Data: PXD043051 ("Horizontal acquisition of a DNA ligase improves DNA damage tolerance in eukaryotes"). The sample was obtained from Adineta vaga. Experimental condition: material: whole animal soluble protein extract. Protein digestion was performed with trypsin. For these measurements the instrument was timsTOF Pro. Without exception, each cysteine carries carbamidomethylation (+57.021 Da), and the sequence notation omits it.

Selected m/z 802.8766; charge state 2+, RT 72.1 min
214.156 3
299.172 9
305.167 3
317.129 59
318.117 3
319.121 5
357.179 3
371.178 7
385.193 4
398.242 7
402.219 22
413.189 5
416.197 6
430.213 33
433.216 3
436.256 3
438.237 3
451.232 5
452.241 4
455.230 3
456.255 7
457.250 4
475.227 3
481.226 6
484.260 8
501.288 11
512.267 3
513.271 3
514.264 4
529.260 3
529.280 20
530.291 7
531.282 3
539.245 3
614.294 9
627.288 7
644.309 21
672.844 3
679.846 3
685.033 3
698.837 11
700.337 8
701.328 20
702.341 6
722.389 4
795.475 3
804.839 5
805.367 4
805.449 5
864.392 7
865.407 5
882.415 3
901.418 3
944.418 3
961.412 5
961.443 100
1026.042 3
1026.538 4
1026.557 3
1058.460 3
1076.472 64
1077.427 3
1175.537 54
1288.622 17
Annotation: 451.232 y3 +FER; 614.294 y4 +Y; 701.328 y5 +S; 864.392 y6 +Y; 961.443 y7 +P; 481.226 y7(2+); 1076.472 y8 +D; 1175.537 y9 +V; 1288.622 y10 +I; 317.129 b3 +MGQ; 430.213 b4 +I; 529.280 b5 +V; 644.309 b6 +D; 433.216 y3-H2O; 944.418 y7-NH3; 1058.460 y8-H2O; 700.337 y11-NH3(2+); 413.189 b4-NH3; 627.288 b6-NH3; 402.219 a4; 501.288 a5; 299.172 internal GQI; 398.242 internal GQIV
Top candidate: MGQIVDPYSYFER (confidence 99%)
PTMs: none
Molecular formula: C73H105N17O22S
Precursor mass error: +2.8 ppm
Share of listed intensity explained: 74%
Cleavages seen: 8 of 12
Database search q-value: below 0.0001
From protein: Autocrine proliferation repressor A-like (EDS130_LOCUS13490, A0A816BJA7)
Protein positions: 276-288
Neutral mass: 1603.739 Da
Order taken from the database: M1-Q3, F11-R13